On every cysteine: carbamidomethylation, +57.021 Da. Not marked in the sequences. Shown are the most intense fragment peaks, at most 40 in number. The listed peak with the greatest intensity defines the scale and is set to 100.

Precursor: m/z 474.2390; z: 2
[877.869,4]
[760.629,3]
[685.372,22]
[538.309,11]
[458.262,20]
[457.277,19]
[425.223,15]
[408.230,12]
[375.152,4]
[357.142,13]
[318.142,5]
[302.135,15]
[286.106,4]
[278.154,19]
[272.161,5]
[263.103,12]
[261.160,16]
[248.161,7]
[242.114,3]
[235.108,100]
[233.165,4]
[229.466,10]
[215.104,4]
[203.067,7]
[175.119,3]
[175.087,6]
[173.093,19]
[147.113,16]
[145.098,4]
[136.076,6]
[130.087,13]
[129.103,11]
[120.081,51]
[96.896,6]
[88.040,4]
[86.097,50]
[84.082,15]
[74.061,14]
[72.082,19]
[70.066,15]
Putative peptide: DFFLFMK (0.99)
Modified residues: none; Calculated monoisotopic mass: 946.4623 Da; Intensity explained: 63%; Backbone bonds with an ion: 5 of 6; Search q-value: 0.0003; Species: Mus musculus; Observed mass: 946.463 Da
Annotated peaks:
84.08 immonium K-NH3
86.10 immonium L/I
88.04 a1
120.08 immonium F
129.10 y1-H2O
130.09 y1-NH3
147.11 y1
233.17 internal FL-CO
235.11 a2
261.16 internal FL
263.10 b2
278.15 y2
408.23 internal FFL
425.22 y3
538.31 y4
685.37 y5

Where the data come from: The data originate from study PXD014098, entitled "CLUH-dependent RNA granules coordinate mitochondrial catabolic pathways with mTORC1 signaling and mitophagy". Organism(s): Mus musculus. Experimental condition: material: primary hepatocytes; genotype: liver-specific Cluh knockout. The protease here was trypsin. How were the spectra acquired? On Q Exactive, using HCD.